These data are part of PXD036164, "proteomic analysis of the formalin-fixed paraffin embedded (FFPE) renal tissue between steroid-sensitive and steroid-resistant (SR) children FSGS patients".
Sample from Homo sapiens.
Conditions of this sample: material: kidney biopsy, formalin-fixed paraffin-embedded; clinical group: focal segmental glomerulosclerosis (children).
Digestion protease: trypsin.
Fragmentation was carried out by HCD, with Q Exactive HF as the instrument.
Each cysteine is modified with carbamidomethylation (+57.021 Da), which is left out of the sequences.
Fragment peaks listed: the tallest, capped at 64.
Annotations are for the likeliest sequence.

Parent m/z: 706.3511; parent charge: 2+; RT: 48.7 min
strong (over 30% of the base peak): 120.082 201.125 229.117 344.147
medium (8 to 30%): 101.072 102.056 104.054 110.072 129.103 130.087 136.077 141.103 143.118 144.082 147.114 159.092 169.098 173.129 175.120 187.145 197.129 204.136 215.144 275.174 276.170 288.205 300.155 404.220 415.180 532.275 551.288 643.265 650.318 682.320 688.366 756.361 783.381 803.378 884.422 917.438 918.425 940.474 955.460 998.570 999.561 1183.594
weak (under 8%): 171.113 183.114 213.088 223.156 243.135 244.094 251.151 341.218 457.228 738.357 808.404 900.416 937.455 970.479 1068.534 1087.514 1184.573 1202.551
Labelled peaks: 102.056 [imm. E] | 104.054 [imm. M] | 120.082 [imm. F] | 129.103 [y1-H2O] | 130.087 [y1-NH3] | 147.114 [y1] | 201.125 [a2] | 204.136 [y2] | 229.117 [b2] | 275.174 [y3] | 300.155 [internal DLA] | 344.147 [b3] | 404.220 [y4] | 457.228 [b4] | 551.288 [y5] | 682.320 [y6] | 783.381 [y7] | 884.422 [y8] | 937.455 [y9-H2O] | 955.460 [y9] | 1068.534 [y10]
Best hit: DIDLATTMFEAGK
Conf.: 99%
Mods: none; Formula: C61H98N14O22S; Mass error: +12.4 ppm; Bonds covered: 11 of 12; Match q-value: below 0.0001; Protein: PDZ domain-containing protein GIPC2 (GIPC2, Q8TF65); Protein positions: 262-274; Precursor neutral mass: 1410.688 Da